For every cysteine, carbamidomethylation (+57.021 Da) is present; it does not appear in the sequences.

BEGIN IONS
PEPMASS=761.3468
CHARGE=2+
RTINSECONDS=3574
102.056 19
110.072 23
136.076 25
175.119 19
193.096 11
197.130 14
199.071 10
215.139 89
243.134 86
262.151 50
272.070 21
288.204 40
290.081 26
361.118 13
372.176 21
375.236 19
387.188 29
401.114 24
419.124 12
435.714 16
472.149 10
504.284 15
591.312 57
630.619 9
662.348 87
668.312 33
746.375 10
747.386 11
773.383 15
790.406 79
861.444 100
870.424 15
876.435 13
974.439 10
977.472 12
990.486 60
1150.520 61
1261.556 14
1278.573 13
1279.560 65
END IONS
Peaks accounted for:
mz,ion
102.056,imm E
175.119,y1
215.139,a2
243.134,b2
262.151,y2
272.070,internal EC-H2O
290.081,internal EC
361.118,internal CEA
372.176,b3
375.236,y3
401.114,internal EEC-H2O
419.124,internal EEC
504.284,y4
591.312,y5
662.348,y6
773.383,y7-NH3
790.406,y7
861.444,y8
990.486,y9
1150.520,y10
1261.556,y11-H2O
1279.560,y11
Leading candidate: LEECEAQASELSR
Conf.: 0.99
Other possibilities: none
PTMs: only the fixed ones
Elemental formula: C60H100N18O26S
Explained intensity: 76%
From protein: Diaphanous related formin 3 (DIAPH3, A0A8V0XCP9)
Species: Gallus gallus
Precursor neutral mass: 1520.679 Da

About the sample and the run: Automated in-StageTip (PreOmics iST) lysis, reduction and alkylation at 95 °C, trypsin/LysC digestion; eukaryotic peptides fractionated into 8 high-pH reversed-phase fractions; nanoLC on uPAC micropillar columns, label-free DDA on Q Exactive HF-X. The enzyme used for digestion was trypsin. Fragment ions were generated by HCD.